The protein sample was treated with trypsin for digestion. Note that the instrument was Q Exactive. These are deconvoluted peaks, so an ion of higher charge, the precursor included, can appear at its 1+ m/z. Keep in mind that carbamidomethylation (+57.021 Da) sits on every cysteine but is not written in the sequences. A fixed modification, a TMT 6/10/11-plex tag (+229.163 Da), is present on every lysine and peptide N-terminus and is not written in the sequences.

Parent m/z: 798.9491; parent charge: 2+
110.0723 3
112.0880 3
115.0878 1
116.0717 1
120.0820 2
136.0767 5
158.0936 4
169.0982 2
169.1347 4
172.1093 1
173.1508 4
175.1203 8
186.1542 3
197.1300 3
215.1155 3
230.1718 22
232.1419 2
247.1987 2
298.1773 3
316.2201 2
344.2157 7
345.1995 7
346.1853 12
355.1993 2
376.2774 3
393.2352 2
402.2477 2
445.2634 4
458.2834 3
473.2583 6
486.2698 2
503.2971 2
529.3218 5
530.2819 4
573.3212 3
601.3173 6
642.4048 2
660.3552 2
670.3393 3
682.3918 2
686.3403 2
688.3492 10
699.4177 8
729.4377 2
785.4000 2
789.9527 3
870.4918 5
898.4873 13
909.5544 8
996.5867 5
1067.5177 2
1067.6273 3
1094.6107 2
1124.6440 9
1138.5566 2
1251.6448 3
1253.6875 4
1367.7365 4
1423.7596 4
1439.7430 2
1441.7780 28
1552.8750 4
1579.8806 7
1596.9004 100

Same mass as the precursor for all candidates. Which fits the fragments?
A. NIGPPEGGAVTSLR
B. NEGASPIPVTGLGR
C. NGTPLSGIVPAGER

(B)

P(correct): 99%
Peak labels:
y1 +R 175.1203
y2 +G 232.1419
y4 +GL 402.2477
y5 +T 503.2971
y7 +PV 699.4177
y9 +PI 909.5544
y10 +S 996.5867
y11 +A 1067.6273
y12 +G 1124.6440
y13 +E 1253.6875
b1 +N 344.2157
b2 +E 473.2583
b3 +G 530.2819
b4 +A 601.3173
b5 +S 688.3492
b6 +P 785.4000
b7 +I 898.4873
b9 +PV 1094.6107
y1-NH3 158.0936
y2-NH3 215.1155
y5-NH3 486.2698
y7-NH3 682.3918
b5-H2O 670.3393
a1 316.2201
a2 445.2634
a4 573.3212
a5 660.3552
a7 870.4918
prec-H2O++ 789.9527
prec 1596.9004
int SPI 298.1773
int PVTG 355.1993
immonium R-NH3 112.0880
whole tag 230.1718